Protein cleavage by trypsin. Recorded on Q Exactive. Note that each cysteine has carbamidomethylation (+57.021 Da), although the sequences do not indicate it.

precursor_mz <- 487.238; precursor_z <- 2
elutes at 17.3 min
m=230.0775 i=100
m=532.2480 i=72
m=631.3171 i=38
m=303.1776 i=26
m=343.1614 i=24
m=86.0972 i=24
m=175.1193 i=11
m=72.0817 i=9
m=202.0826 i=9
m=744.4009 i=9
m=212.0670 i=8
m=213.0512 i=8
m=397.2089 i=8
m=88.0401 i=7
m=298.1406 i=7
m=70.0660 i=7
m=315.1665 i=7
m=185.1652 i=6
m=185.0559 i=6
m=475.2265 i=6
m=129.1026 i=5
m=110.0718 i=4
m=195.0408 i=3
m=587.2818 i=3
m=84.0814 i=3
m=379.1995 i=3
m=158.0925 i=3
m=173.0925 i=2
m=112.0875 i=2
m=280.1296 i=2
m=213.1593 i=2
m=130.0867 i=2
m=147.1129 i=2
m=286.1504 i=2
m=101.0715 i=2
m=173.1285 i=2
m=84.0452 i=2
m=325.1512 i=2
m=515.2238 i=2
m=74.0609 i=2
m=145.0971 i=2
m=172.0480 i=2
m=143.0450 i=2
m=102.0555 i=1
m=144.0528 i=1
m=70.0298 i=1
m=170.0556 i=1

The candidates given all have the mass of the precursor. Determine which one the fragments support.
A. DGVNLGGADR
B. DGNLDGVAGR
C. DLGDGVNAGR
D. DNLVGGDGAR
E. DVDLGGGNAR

Option D, DNLVGGDGAR.

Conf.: very high
Marked peaks:
V immonium: 72.08
L/I immonium: 86.10
a(1): 88.04
R-NH3 immonium: 112.09
y(1)-NH3: 158.09
y(1): 175.12
LV-CO internal: 185.17
a(2): 202.08
b(2)-H2O: 212.07
b(2)-NH3: 213.05
LV internal: 213.16
b(2): 230.08
y(3)-NH3: 286.15
y(3): 303.18
a(3): 315.17
b(3)-H2O: 325.15
b(3): 343.16
y(5): 475.23
y(6)-NH3: 515.22
y(6): 532.25
y(7): 631.32
y(8): 744.40